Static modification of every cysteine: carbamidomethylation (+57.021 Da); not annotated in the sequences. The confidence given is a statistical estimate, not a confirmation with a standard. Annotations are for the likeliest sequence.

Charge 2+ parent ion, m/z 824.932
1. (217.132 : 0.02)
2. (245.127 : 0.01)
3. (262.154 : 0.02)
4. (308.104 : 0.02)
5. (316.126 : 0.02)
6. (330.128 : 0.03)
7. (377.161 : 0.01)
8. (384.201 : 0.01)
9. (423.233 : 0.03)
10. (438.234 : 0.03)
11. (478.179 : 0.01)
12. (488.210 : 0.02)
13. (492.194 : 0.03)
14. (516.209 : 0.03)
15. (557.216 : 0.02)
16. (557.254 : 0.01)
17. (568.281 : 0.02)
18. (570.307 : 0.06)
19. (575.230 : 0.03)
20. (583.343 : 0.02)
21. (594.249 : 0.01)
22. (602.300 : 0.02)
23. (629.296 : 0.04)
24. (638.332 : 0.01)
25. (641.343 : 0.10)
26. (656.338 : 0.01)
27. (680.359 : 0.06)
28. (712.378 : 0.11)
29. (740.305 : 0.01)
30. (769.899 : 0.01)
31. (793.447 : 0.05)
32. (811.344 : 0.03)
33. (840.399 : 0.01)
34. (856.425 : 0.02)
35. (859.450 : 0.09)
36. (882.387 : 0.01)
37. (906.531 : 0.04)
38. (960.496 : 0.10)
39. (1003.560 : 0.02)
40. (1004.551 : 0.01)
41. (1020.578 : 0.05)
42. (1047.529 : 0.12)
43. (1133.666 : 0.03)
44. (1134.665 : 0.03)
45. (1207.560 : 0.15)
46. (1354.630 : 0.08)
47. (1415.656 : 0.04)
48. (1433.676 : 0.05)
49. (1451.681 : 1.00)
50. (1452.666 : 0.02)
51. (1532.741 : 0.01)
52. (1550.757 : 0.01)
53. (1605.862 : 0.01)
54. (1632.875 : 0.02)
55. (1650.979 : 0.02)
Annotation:
438.234 → y3 +YQK
680.359 → y5 +LE
793.447 → y6 +L
906.531 → y7 +L
1020.578 → y8 +N
1133.666 → y9 +L
330.128 → b3 +AEE
516.209 → b4 +W
629.296 → b5 +L
856.425 → b7 +NL
1003.560 → y8-NH3
1134.665 → y9 iso1
Peptide matches:
- AEEWLNLLLEYQK [fairly confident]
Formula: C77H117N17O23
Calculated mass: 1647.8508 Da
Backbone bonds with an ion: 7 of 12
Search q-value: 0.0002
Organism: Homo sapiens

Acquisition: Organism of origin: Homo sapiens. The peptides result from digestion with trypsin. The data come from timsTOF Pro. Where isotope peaks gave a fragment's charge, it was converted to its singly charged m/z.